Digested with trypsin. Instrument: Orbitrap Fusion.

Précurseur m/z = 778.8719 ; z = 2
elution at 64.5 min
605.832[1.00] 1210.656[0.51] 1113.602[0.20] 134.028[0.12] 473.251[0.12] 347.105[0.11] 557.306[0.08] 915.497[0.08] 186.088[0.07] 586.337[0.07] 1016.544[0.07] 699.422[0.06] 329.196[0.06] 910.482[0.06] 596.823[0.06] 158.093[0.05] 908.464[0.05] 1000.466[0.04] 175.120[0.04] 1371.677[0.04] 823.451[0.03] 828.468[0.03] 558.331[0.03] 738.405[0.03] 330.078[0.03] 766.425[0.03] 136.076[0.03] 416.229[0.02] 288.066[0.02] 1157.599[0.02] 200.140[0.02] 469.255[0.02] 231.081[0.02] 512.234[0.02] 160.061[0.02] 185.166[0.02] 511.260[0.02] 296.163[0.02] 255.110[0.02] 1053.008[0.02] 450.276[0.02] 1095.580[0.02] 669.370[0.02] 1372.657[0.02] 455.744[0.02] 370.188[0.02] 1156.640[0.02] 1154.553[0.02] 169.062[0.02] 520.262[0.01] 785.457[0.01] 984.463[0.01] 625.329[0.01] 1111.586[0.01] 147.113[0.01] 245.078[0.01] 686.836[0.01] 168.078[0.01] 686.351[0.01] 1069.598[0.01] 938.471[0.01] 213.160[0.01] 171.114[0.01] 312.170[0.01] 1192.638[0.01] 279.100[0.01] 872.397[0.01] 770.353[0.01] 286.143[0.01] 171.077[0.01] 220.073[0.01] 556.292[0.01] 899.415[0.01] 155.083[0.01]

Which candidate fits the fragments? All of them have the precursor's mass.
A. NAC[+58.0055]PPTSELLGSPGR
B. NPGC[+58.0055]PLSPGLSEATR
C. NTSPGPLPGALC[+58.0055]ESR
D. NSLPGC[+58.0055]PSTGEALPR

A, that is, NAC[+58.0055]PPTSELLGSPGR. Matched b and y ions per candidate: 16 for A, 1 for B, 1 for C and 1 for D.

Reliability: 99%
Marked peaks: y1 175.12, y3 329.20, y4 416.23, y5 473.25, y6 586.34, y7 699.42, y8 828.47, y9 915.50, y10 1016.54, y11 1113.60, y11++ 557.31, y12 1210.66, y12++ 605.83, y13 1371.68, b2 186.09, b3 347.11, y3-NH3 312.17, y11-H2O 1095.58, y12-H2O 1192.64, y12-H2O++ 596.82, b2-H2O 168.08, b2-NH3 169.06, b3-NH3 330.08, a2 158.09, internal PG 155.08, internal LG 171.11, internal PTS 286.14, internal PPT 296.16, internal PPTSEL 625.33